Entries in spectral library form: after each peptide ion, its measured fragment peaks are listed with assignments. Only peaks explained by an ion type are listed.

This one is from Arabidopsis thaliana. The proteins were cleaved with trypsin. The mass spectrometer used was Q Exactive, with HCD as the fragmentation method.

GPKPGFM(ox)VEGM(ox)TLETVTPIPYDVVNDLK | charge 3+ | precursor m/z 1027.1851
* 120.081; 11 (imm(F))
* 127.087; 11 (a2)
* 129.102; 32 (y1-H2O)
* 136.076; 6 (imm(Y))
* 147.113; 5 (y1)
* 155.082; 19 (b2)
* 173.129; 9 (int. TV-CO)
* 183.113; 5 (int. TV-H2O)
* 183.149; 28 (int. PI-CO)
* 201.124; 14 (int. TV)
* 205.065; 4 (int. GM(ox))
* 211.144; 11 (int. PI)
* 215.139; 12 (int. TL)
* 226.155; 37 (int. PK)
* 233.128; 10 (int. PY-CO)
* 260.197; 11 (y2)
* 261.125; 4 (int. PY)
* 265.167; 5 (b3-H2O)
* 283.176; 28 (b3)
* 288.101; 5 (int. GM(ox)T-H2O)
* 306.112; 5 (int. GM(ox)T)
* 312.193; 4 (int. TPI)
* 329.148; 4 (int. VND)
* 376.152; 35 (int. M(ox)VE)
* 449.186; 5 (int. PGFM(ox))
* 475.220; 24 (int. PYDV)
* 489.272; 17 (y4)
* 531.780; 14 (y9 2+)
* 548.255; 10 (int. PGFM(ox)V)
* 584.323; 13 (b6)
* 588.332; 21 (y5)
* 623.791; 5 (b12-H2O 2+)
* 687.406; 16 (y6)
* 731.356; 17 (b7)
* 795.379; 5 (b15-H2O 2+)
* 802.430; 14 (y7)
* 830.428; 5 (b8)
* 895.442; 5 (b17-H2O 2+)
* 931.476; 9 (a9)
* 959.469; 11 (b9)
* 965.510; 5 (y8)
* 1045.527; 11 (y9-NH3)
* 1062.549; 100 (y9)
* 1175.649; 4 (y10)
* 1272.687; 71 (y11)
* 1373.733; 34 (y12)
Reliability: high